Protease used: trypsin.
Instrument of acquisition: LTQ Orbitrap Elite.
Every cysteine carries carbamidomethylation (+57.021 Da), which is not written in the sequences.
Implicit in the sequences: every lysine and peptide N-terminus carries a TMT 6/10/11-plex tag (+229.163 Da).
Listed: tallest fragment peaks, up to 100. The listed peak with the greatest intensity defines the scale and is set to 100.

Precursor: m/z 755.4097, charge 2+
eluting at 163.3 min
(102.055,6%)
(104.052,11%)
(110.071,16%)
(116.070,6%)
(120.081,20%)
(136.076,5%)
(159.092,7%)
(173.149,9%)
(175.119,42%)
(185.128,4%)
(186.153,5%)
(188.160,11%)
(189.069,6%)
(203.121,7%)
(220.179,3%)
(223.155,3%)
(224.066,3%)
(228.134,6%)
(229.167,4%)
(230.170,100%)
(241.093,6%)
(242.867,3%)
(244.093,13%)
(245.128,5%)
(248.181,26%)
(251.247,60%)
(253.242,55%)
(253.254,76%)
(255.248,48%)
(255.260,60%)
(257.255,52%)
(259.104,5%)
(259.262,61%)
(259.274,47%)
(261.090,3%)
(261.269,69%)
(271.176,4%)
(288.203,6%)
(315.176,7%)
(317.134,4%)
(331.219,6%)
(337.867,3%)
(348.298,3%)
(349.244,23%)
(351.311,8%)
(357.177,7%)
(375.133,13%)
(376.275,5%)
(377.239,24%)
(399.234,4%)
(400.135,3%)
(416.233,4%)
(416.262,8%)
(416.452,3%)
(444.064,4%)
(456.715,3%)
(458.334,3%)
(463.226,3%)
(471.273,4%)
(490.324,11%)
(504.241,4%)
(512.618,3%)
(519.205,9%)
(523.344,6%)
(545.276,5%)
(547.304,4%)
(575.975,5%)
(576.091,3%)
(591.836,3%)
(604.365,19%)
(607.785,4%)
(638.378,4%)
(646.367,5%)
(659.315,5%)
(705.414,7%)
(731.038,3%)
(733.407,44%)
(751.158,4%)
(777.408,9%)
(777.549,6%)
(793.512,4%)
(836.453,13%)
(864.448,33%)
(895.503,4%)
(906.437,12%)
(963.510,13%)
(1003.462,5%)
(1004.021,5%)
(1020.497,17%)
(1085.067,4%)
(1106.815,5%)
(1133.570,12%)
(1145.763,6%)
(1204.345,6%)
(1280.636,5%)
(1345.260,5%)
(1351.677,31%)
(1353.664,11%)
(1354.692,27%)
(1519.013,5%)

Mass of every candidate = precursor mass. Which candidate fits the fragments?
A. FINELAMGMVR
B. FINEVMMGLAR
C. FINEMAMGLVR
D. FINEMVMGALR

D, namely FINEMVMGALR. Matched b and y ions per candidate: 9 for A, 12 for B, 11 for C and 14 for D.

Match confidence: 0.99
Ions assigned: 102.055 -> immonium E, 104.052 -> immonium M, 120.081 -> immonium F, 175.119 -> y1, 230.170 -> whole tag, 271.176 -> y2-NH3, 288.203 -> y2, 315.176 -> y6-NH3²⁺, 349.244 -> a1, 357.177 -> INE internal, 375.133 -> NEM internal, 377.239 -> b1, 399.234 -> y4-NH3, 416.262 -> y4, 490.324 -> b2, 547.304 -> y5, 604.365 -> b3, 646.367 -> y6, 705.414 -> a4, 733.407 -> b4, 777.408 -> y7, 836.453 -> a5, 864.448 -> b5, 963.510 -> b6, 1003.462 -> y9-NH3, 1020.497 -> y9, 1133.570 -> y10